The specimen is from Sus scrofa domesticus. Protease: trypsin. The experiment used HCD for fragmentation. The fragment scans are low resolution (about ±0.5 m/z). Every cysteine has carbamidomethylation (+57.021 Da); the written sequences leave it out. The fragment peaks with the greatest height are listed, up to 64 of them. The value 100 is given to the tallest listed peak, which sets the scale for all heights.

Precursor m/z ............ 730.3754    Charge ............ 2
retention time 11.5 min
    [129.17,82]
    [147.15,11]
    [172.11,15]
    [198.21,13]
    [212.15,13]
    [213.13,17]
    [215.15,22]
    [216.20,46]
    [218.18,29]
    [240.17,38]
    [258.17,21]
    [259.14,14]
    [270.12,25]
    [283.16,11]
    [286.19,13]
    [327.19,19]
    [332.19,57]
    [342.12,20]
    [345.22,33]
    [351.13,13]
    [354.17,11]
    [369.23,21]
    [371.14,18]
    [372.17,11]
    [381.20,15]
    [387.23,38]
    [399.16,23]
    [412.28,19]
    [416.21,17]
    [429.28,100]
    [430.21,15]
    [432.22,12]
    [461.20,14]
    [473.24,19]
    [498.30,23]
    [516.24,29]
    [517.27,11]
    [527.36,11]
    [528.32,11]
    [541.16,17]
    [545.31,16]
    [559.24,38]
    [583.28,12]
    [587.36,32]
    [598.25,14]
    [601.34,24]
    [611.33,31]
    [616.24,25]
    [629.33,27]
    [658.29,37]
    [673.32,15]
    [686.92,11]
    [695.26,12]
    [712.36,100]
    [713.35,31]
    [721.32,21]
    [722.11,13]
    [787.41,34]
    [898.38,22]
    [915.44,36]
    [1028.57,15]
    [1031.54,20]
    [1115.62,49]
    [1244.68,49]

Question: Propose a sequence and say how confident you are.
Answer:
1. SKESLQEAGTPNAK 0.99

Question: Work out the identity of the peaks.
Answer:
mz,ion
147.15,y1
218.18,y2
332.19,y3
429.28,y4
587.36,y6
658.29,y7
787.41,y8
915.44,y9
1028.57,y10
1115.62,y11
1244.68,y12
686.92,y13^2
216.20,b2
345.22,b3
432.22,b4
545.31,b5
673.32,b6
1031.54,b10
516.24,b10^2
129.17,y1-18
412.28,y4-17
198.21,b2-18
327.19,b3-18
527.36,b5-18
528.32,b5-17
721.32,precursor-18^2
430.21,y4+i

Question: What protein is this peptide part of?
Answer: Monocarboxylate transporter 1 (A0A480XCC1), residues 210 to 223; the same sequence is also encoded elsewhere (other genes: 3).

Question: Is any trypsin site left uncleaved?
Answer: After K2; 1 in total.

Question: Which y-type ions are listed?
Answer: y1, y2, y3, y4, y6, y7, y8, y9, y10, y11, y12 and y13.